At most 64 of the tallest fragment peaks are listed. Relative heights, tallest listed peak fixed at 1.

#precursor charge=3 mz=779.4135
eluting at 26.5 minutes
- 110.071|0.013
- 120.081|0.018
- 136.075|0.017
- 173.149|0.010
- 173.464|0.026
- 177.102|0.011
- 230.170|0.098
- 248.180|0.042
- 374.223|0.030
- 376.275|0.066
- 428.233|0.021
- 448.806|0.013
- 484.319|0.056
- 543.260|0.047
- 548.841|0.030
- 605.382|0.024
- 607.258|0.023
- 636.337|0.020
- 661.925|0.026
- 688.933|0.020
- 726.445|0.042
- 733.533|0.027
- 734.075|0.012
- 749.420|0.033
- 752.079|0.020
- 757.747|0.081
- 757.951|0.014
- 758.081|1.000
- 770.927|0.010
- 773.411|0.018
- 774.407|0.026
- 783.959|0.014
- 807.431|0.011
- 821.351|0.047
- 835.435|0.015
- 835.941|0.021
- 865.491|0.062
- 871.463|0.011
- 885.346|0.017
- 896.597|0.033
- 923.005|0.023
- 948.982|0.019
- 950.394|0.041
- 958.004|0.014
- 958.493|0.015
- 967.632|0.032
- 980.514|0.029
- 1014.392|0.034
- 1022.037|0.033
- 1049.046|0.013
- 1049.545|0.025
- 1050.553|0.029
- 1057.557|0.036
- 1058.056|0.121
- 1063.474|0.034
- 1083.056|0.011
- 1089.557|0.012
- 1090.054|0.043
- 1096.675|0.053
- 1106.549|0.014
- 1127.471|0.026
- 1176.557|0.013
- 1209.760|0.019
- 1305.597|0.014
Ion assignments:
758.081,parent-CH4SO+++
230.170,intact tag
376.275,y1+
865.491,y10++
484.319,y4++
1096.675,y5+
543.260,b3-CH4SO+
821.351,b5-CH4SO+
726.445,y8++
950.394,b6-CH4SO+
1063.474,b7-CH4SO+
1014.392,b6+
896.597,y3+
967.632,y4+
548.841,y5++
980.514,y12++
733.533,y2+
661.925,y7++
1127.471,b7+
605.382,y6++
923.005,y11++
607.258,b3+
428.233,b2-CH4SO+
1209.760,y6+
773.411,parent-H2O+++
885.346,b5+
136.075,imm. Y
1305.597,b9-CH4SO+
783.959,y9++
1176.557,b8-CH4SO+
448.806,y3++
Likeliest peptide: (+229.16)-M(+15.99)DDYDELIEAYK(+229.16)K(+229.16), 99%
Modified residues: a TMT 6/10/11-plex tag on the N-terminus, oxidation on M1, a TMT 6/10/11-plex tag on K12 and a TMT 6/10/11-plex tag on K13; Molecular formula: C96[13C]12H169N18[15N]3O33S; Bonds covered: 12 of 12; Stretches of unproven order: none

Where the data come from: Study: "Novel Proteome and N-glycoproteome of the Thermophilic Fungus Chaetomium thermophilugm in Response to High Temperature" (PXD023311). Biological source: Thermochaetoides thermophila. The sample: strain: CGMCC 3.17990; material: mycelium; medium: CCM medium; time: 3 days growth; temperature: 30, 50 and 55 °C mixed in one TMT set; fraction: 9. Cleavage enzyme: trypsin. The spectra come from Q Exactive Plus, and fragmentation was by HCD.